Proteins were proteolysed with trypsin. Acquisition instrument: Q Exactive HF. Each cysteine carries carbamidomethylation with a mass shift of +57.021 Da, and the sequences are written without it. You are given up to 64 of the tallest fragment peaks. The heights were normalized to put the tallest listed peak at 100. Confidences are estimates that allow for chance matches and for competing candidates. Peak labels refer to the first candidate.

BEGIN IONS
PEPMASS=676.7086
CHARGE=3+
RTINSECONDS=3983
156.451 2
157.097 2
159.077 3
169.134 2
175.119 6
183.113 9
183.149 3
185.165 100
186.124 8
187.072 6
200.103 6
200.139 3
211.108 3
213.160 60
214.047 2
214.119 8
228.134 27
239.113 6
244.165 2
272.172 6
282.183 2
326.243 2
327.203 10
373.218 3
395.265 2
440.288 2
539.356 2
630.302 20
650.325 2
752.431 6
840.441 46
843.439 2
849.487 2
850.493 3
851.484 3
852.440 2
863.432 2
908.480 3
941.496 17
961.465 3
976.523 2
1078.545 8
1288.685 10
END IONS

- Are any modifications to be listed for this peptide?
  Nope.

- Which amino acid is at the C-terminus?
  R (arginine).

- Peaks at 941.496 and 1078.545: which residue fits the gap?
  It works out to 137.049, which fits histidine (H) (residue mass 137.059).

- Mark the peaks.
    185.165 a2
  213.160 b2
  840.441 y7
  228.134 internal LN
  630.302 y5
  941.496 y8
  327.203 internal VLN
  1288.685 y11
  1078.545 y9
  186.124 internal NV-CO
  214.119 internal NV
  175.119 y1
  239.113 internal HT
  272.172 y2
  908.480 y16^2
  373.218 y3
  200.139 internal LN-CO
  326.243 b3
  539.356 b5
  440.288 b4

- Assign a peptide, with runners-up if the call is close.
  LVLNVNSPIHTPLPCTPR
Conf.: 0.99

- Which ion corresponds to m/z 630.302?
  Ion: y5. m/z: 630.302. Corresponds to the last 5 residues (PCTPR), charge 1+.

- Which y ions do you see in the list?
  y1, y2, y3, y5, y7, y8, y9, y11 and y16.

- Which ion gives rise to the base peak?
  At m/z 185.165 the ion is a2, which denotes the first 2 residues (LV), charge 1+, minus CO.